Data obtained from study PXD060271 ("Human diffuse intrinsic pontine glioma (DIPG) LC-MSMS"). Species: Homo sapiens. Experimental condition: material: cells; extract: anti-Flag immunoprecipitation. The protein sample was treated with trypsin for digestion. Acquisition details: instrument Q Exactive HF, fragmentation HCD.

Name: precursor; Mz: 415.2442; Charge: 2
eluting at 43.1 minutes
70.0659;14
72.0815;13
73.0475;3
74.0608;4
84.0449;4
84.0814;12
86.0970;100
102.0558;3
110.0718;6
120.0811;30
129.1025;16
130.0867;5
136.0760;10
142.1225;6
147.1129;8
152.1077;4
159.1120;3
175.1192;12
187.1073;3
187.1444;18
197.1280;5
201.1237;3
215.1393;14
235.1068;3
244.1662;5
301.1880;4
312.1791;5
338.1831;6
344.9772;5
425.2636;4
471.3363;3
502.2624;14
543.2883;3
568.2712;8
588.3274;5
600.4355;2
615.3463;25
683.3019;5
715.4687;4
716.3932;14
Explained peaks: 86.0970: immonium L/I, 615.3463: y6, 187.1444: a2, 129.1025: y1-18, 716.3932: y7, 502.2624: y5, 215.1393: b2, 70.0659: immonium P, 84.0814: immonium K-17, 147.1129: y1, 130.0867: y1-17, 244.1662: y2, 197.1280: b2-18, 301.1880: y3, 74.0608: immonium T, 201.1237: int(IS)
Call: LTISNGPK (0.99)
Mods: none; Calculated monoisotopic mass: 828.4705 Da; Intensity explained: 63%; Bond coverage: 6 of 7; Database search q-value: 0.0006; Organism: Homo sapiens; Neutral mass: 828.474 Da